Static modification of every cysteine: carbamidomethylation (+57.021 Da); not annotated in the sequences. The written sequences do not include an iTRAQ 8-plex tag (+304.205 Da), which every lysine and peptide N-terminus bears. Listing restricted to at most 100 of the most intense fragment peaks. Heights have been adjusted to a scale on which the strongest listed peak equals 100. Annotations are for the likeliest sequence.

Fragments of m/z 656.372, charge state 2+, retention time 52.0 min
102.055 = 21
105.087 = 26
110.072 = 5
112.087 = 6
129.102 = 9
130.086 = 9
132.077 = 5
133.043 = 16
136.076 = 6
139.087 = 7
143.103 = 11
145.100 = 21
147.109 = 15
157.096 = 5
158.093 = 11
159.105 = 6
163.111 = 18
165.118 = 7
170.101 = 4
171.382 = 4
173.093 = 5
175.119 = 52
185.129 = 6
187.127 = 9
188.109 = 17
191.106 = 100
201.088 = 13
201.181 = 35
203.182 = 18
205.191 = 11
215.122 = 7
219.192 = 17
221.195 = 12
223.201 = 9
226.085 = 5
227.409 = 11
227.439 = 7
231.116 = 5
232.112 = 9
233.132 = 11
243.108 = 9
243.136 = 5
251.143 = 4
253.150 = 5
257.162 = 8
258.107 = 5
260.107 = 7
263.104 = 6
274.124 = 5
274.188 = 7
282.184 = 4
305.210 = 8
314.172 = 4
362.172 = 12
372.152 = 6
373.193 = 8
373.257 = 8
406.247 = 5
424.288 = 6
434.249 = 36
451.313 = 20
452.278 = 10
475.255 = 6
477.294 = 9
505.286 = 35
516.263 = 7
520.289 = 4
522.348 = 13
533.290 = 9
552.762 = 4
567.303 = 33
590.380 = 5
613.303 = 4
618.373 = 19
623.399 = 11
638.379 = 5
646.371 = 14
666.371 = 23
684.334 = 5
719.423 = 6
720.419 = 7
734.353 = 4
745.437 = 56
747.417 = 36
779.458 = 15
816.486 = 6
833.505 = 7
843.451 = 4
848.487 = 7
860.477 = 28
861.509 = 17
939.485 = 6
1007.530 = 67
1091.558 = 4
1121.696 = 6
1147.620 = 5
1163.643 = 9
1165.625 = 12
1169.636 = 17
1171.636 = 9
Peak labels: [(175.119, "y1 +R"), (274.188, "y2 +V"), (373.257, "y3 +V"), (533.290, "y4 +C"), (646.371, "y5 +L"), (745.437, "y6 +V"), (860.477, "y7 +D"), (452.278, "b1 +F"), (567.303, "b2 +D"), (666.371, "b3 +V"), (779.458, "b4 +L"), (939.485, "b5 +C"), (158.093, "y1-NH3"), (257.162, "y2-NH3"), (516.263, "y4-NH3"), (843.451, "y7-NH3"), (424.288, "a1"), (638.379, "a3"), (373.193, "int VLC"), (112.087, "R-NH3 immonium"), (133.043, "C(cam) immonium"), (305.210, "cleaved tag")]
Putative peptide: FDVLCVVR
P(correct): 99%
Mods: only the fixed ones | Molecular formula: C52[13C]7H98N15[15N]O15S | Theoretical neutral mass: 1310.7323 Da | Matched intensity: 26% | Backbone bonds with an ion: 7 of 7 | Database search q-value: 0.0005 | Stretches of unproven order: none

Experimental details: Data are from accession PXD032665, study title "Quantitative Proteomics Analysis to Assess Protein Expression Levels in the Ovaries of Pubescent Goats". Taxon: Capra hircus. Sample details: strain: Anhui white goat; material: ovary; itraq mix: prepubertal and pubertal ovaries. Protein digestion was performed with trypsin. What were the spectra measured on? Q Exactive HF.